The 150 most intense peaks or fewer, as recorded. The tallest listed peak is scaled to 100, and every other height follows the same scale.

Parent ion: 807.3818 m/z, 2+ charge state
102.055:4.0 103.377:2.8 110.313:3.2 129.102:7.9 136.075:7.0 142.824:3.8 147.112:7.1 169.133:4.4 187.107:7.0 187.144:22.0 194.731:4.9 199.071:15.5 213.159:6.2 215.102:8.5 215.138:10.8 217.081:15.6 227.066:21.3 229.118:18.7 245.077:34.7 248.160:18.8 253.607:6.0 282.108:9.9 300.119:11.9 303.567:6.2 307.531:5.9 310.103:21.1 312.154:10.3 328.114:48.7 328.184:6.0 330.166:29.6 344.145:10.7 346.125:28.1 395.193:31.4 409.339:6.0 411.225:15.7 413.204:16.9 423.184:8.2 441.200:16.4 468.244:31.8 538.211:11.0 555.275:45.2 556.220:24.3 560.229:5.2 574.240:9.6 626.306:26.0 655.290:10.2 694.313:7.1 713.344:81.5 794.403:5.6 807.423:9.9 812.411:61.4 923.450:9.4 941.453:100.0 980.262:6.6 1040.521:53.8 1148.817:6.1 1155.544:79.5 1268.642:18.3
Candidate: EDTLDVEVSASGYTK 99%
PTMs: none | Mass error: +1.4 ppm | Explained intensity: 81% | Bonds covered: 13 of 14 | Precursor neutral mass: 1612.749 Da
Explained peaks: 102.055 a1; 129.102 y1-H2O; 136.075 Y immonium; 147.112 y1; 187.107 internal VS; 187.144 internal TL-CO; 215.102 internal DV; 215.138 internal TL; 217.081 a2; 227.066 b2-H2O; 229.118 internal LD; 245.077 b2; 248.160 y2; 312.154 internal DTL-H2O; 328.114 b3-H2O; 328.184 internal LDV; 330.166 internal DTL; 344.145 internal DVE; 346.125 b3; 411.225 y3; 441.200 b4-H2O; 468.244 y4; 555.275 y5; 556.220 b5-H2O; 574.240 b5; 626.306 y6; 655.290 b6-H2O; 713.344 y7; 794.403 y8-H2O; 812.411 y8; 923.450 y9-H2O; 941.453 y9; 1040.521 y10; 1155.544 y11; 1268.642 y12

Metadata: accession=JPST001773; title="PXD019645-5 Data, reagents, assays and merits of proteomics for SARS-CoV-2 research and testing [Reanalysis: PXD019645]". The proteins underwent trypsin digestion. The instrument used was Orbitrap Fusion Lumos.